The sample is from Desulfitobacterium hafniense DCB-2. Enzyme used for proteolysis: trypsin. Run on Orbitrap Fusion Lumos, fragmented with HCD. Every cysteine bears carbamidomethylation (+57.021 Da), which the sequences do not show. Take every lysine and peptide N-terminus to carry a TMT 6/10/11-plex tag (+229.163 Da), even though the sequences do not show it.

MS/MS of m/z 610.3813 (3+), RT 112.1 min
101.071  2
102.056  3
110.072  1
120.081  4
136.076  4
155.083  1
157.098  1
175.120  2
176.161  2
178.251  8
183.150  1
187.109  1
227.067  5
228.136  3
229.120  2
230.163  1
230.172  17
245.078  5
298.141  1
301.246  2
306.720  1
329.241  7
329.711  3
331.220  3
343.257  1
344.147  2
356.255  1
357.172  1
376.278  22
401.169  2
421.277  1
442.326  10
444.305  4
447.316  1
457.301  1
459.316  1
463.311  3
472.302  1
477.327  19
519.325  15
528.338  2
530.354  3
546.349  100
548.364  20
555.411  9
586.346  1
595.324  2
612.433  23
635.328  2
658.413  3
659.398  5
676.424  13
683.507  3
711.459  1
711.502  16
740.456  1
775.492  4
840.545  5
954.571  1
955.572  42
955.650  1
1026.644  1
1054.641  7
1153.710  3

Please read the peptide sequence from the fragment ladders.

The precursor m/z of 610.3813 at charge 3+ translates to a neutral mass of 1828.122 Da.

y fragments, read from the C-terminus, starting with one water and one proton (19.018):
y1 376.278: +357.260 = K(+229.16)
y2 477.327: +101.049 = T
y3 548.364: +71.037 = A
y4 676.424: +128.060 = Q
y5 775.492: +99.068 = V
Step from the final y ion to the whole peptide (MH+): 1053.64 = residues left unassigned

b series from the N-terminal end, starting value H+ (1.007):
b1 329.241: +328.234 = V with the terminal +229.16
b2 442.326: +113.085 = L/I
b3 555.411: +113.085 = L/I
b4 612.433: +57.022 = G
b5 711.502: +99.069 = V
b6 840.545: +129.043 = E
b7 955.572: +115.027 = D
b8 1054.641: +99.069 = V
b9 1153.710: +99.069 = V

VLLGVEDVVQATK is the matched peptide, and its calculated mass is 1828.108 Da. Caveat: nothing in these steps tells L from I.

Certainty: 99%
Identified fragments:
| m/z | ion |
|---|---|
| 955.57 | b7+ |
| 612.43 | b4+ |
| 376.28 | y1+ |
| 548.36 | y3+ |
| 477.33 | y2+ |
| 230.17 | whole tag |
| 711.50 | b5+ |
| 676.42 | y4+ |
| 442.33 | b2+ |
| 555.41 | b3+ |
| 1054.64 | b8+ |
| 329.24 | b1+ |
| 659.40 | y4-NH3+ |
| 227.07 | internal-ED-H2O |
| 245.08 | internal-ED |
| 840.55 | b6+ |
| 775.49 | y5+ |
| 228.14 | internal-VQ |
| 530.35 | y3-H2O+ |
| 658.41 | y4-H2O+ |
| 1153.71 | b9+ |
| 329.71 | y4-H2O++ |
| 102.06 | E immonium |
| 683.51 | a5+ |
| 301.25 | a1+ |
| 101.07 | Q immonium |
| 401.17 | internal-GVED |
| 344.15 | internal-VED |
| 229.12 | internal-VE |
| 157.10 | internal-GV |
| 1026.64 | a8+ |
| 230.16 | y2-H2O++ |
| 459.32 | y2-H2O+ |